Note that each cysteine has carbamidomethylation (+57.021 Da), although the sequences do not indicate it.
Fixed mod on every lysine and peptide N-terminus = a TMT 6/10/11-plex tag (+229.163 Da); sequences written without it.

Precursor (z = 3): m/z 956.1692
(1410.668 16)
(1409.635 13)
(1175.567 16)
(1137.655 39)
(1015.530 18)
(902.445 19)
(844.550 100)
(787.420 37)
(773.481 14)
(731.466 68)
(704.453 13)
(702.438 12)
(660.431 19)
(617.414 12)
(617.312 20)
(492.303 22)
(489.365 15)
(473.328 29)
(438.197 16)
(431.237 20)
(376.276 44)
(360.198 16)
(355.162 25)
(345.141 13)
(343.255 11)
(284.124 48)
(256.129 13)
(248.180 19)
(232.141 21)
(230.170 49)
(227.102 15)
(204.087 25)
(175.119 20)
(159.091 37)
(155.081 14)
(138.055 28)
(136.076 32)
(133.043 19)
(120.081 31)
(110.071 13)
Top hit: LFLGALPGEATSASFCLDGLWAQGR (0.90)
Modifications: only the fixed ones | Chemical formula: C127[13C]4H201N32[15N]O37S | Calculated mass: 2865.4686 Da | Protein match: Sex hormone-binding globulin (SHBG, F6PWN7)
Ions assigned: b6 844.55, b5 731.47, cleaved tag 230.17, int. PGE 284.12, y7 787.42, imm W 159.09, imm F 120.08, int. PGEA 355.16, y2 232.14, y1 175.12, y5 617.31, y4 431.24, y8 902.45, imm C(cam) 133.04, b4 660.43, y9 1015.53, y10 1175.57, y3 360.20, int. PG 155.08, b1 343.26

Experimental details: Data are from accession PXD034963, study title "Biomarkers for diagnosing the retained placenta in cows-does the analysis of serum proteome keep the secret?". Sample from Bos taurus. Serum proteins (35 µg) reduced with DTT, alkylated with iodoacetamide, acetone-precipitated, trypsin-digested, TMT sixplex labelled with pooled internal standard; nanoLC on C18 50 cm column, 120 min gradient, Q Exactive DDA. The sample: material: serum; time: 12-24 h after calving; mixed groups: retained placenta and physiologic puerperium samples plus pooled internal standard. The enzyme used for digestion was trypsin. Data acquired on Q Exactive.